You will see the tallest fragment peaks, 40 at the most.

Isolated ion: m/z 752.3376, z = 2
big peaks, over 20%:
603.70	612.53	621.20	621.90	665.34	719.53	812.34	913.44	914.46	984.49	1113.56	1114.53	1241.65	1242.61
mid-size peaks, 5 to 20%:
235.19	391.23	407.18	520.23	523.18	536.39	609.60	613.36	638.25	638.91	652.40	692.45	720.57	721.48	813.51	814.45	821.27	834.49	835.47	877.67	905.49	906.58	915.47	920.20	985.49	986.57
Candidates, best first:
1. YVQEATFEEMEK [very strong, 99%]
PTMs: none; Chemical formula: C66H98N14O24S; Calculated mass: 1502.6599 Da; Mass error: +0.5 ppm; Backbone bonds with an ion: 8 of 11; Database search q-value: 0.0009; Organism: Homo sapiens; Neutral mass: 1502.661 Da; Peptide ends: one end was not made by the enzyme; Order not fixed by the main ion series: Y1-V2, M10-K12
Labelled peaks: a2 = 235.19, b3 = 391.23, y3 = 407.18, b4 = 520.23, y4 = 536.39, y10-H2O++ = 612.53, y10++ = 621.20, y5 = 665.34, b6 = 692.45, y6 = 812.34, y6 M+1 = 813.51, y7 = 913.44, y8 = 984.49, y8 M+1 = 985.49, y9 = 1113.56, y9 M+1 = 1114.53, y10 = 1241.65, y10 M+1 = 1242.61

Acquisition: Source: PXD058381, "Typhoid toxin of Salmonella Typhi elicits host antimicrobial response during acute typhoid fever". The sample was sourced from Homo sapiens. Digestion enzyme: trypsin. Mass spectrometer: LTQ Orbitrap Elite. Fragmentation method: CID. Fragment masses are of low resolution, good to about 0.5 m/z.